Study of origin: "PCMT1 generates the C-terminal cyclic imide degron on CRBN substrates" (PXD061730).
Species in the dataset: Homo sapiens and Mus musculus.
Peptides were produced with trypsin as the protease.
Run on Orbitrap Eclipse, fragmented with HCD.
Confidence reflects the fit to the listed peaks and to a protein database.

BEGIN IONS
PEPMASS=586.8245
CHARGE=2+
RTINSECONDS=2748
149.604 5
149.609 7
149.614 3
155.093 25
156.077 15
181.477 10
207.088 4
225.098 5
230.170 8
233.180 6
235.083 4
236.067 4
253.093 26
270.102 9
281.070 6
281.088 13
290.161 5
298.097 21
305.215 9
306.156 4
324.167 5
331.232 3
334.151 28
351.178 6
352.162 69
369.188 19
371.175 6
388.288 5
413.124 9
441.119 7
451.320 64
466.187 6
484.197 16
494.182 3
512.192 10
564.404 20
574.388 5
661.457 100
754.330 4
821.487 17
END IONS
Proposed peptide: [Acetyl]-MNHSPLK[TMTpro]
Match probability: 90%
Other contenders: none
Matched intensity: 38%; Measured neutral mass: 1171.634 Da; Order not shown by the fragments: M1-S4
Marked peaks: intact tag (305.22); y1 (451.32); a4 (484.20); b4-H2O (494.18); b4 (512.19); y2 (564.40); y3 (661.46)